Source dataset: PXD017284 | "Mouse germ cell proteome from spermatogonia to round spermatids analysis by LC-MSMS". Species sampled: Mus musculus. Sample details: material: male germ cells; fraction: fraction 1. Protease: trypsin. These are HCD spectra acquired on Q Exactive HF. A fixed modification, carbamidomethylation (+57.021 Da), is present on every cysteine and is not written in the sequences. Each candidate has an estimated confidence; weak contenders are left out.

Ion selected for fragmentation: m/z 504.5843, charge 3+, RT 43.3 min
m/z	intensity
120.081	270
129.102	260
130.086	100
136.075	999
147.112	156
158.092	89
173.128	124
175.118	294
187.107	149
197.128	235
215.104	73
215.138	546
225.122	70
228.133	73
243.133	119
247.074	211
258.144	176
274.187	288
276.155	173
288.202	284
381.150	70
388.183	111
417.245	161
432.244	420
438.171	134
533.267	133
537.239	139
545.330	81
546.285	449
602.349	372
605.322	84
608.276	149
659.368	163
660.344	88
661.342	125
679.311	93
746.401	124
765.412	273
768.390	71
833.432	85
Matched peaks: y1 (175.12), y2 (288.20), y3 (417.25), y4 (546.29), y5 (659.37), y6 (746.40), y7 (833.43), b3 (381.15), b4 (438.17), b5 (537.24), b6 (608.28), b7 (679.31), y1-NH3 (158.09), int(GVA) (228.13)
Leading candidate: DQHGVAASSLEELR
Conf.: 0.99
Also possible: nothing close
Theoretical neutral mass: 1510.7376 Da
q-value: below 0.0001
Precursor neutral mass: 1510.731 Da
Stretches of unproven order: D1-H3
Likely co-fragmented peptide: ELYGIGVEK (2+), giving y1 (147.11), b2 (243.13), y2 (276.16), y4 (432.24), y5 (545.33), y6 (602.35), y7 (765.41)